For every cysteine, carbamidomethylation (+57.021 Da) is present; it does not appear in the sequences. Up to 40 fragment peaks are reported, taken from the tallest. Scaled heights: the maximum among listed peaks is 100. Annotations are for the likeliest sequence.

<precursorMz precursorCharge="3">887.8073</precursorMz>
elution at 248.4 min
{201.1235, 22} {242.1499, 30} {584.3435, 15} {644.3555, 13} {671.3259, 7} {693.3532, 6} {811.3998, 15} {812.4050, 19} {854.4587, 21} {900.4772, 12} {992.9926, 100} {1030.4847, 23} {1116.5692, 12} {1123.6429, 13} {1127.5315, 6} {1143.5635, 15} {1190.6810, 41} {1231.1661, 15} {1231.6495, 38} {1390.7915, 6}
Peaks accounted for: 1190.6810 = y(11); 1390.7915 = y(13); 1231.1661 = y(22)^2+; 201.1235 = b(2); 1030.4847 = b(9); 1143.5635 = b(10); 671.3259 = b(12)-NH3^2+
Sequence: SLTDEERAQIQSLGGLDKLIEAFK, tentative
Measured neutral mass: 2660.400 Da

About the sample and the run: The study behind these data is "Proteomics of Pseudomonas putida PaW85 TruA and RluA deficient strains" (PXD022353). Sample source (organism): Pseudomonas putida KT2440. The sample was digested using trypsin. MS instrument: LTQ Orbitrap XL.